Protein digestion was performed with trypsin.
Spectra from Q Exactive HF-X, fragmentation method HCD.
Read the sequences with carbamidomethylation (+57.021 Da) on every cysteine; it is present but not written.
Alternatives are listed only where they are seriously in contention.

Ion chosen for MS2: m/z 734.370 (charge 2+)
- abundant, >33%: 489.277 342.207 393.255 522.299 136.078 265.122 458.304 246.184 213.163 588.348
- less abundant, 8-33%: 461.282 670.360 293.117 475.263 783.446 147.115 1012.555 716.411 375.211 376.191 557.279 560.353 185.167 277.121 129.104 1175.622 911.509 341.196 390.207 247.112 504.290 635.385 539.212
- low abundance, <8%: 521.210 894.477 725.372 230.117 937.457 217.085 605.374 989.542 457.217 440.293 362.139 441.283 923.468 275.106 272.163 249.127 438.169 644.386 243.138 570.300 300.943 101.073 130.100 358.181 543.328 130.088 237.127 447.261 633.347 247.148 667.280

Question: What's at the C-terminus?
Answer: K, that is, lysine.

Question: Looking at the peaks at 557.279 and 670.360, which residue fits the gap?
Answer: A gap of 113.081 fits leucine or isoleucine (L/I), residue mass 113.084.

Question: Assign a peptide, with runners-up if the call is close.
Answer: EYYTQIITDGHK 0.99

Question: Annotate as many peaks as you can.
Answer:
immonium Q: 101.073
y1-H2O: 129.104
y1-NH3: 130.088
immonium Y: 136.078
y1: 147.115
a2: 265.122
b2-H2O: 275.106
b2: 293.117
y3: 341.196
b3-H2O: 438.169
y5: 557.279
b5-H2O: 667.280
y6: 670.360
y7: 783.446
y8-NH3: 894.477
y8: 911.509
y9: 1012.555
y10: 1175.622

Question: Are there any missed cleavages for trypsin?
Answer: Count: 0.

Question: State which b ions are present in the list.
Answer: b2.